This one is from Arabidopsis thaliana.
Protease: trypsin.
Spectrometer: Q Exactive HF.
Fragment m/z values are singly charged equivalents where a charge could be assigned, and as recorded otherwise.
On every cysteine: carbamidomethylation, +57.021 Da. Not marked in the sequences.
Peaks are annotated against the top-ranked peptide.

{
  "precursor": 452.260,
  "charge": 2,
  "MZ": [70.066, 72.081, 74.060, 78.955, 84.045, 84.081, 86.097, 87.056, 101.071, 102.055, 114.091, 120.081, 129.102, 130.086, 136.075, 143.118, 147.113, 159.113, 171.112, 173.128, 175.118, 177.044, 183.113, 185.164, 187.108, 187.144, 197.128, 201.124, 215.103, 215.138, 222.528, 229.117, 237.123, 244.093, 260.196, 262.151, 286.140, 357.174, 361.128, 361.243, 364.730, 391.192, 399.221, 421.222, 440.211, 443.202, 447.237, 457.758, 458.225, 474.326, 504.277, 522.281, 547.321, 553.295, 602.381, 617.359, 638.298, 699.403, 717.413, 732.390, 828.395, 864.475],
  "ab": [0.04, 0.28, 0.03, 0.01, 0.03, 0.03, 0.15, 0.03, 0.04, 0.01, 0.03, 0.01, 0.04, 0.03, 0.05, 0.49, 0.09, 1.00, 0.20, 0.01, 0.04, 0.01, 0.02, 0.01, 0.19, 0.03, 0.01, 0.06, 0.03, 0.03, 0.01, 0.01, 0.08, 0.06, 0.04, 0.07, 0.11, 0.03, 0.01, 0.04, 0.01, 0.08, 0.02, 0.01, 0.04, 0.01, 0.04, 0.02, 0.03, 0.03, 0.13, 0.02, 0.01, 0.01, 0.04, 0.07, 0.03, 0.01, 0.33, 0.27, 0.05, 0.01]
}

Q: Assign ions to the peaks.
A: 147.113 is y1 | 260.196 is y2 | 361.243 is y3 | 474.326 is y4 | 602.381 is y5 | 717.413 is y6 | 187.108 is b2 | 129.102 is y1-H2O | 130.086 is y1-NH3 | 699.403 is y6-H2O | 159.113 is a2 | 187.144 is int(LT-CO) | 197.128 is int(LT-H2O) | 215.103 is int(VD) | 215.138 is int(LT) | 244.093 is int(DQ) | 357.174 is int(DQL) | 458.225 is int(DQLT) | 72.081 is V immonium | 74.060 is T immonium | 84.045 is Q-NH3 immonium | 84.081 is K-NH3 immonium | 86.097 is L/I immonium | 101.071 is Q immonium

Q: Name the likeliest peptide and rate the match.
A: {"SVDQLTLK": "very strong, 99%"}